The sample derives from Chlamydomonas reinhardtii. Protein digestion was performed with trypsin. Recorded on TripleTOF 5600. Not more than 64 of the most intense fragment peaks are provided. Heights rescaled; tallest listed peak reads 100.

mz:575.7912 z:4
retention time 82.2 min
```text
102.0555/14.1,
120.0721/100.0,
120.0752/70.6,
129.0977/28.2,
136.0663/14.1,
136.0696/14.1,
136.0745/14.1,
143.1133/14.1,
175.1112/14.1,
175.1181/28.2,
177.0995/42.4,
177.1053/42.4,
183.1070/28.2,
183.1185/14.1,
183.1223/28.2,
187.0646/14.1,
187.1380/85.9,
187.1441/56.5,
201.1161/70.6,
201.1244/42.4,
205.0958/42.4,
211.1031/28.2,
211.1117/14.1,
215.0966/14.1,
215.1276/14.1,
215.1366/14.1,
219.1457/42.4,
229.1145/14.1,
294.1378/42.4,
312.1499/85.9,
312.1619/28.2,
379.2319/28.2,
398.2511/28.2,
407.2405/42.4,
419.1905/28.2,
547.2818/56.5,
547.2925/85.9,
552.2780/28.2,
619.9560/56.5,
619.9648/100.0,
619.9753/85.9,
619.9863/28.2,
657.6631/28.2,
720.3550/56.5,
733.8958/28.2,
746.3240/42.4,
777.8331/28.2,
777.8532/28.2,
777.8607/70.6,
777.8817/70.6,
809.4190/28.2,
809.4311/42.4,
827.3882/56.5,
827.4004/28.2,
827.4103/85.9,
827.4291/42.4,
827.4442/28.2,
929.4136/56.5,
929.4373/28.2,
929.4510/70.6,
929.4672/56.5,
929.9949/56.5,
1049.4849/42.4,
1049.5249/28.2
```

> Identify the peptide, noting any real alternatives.
EVTLGFVDLMRDDYVEKDR (confident)

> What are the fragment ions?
[(175.1181, "y1"), (547.2818, "y4"), (809.4190, "y6"), (720.3550, "y11 2+"), (777.8607, "y12 2+"), (827.4004, "y13 2+"), (929.4373, "y15 2+"), (619.9648, "y15 3+"), (657.6631, "y16 3+"), (229.1145, "b2"), (211.1117, "b2-H2O"), (312.1499, "b3-H2O"), (102.0555, "a1"), (201.1244, "a2"), (419.1905, "internal-GFVD"), (136.0745, "Y immonium")]

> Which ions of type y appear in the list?
y1, y4, y6, y11, y12, y13, y15 and y16.

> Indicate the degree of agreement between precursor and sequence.
Expected m/z 575.7861; deviation +8.8 ppm.

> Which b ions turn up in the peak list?
b2.

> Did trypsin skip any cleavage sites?
2 missed: after R11 and K17.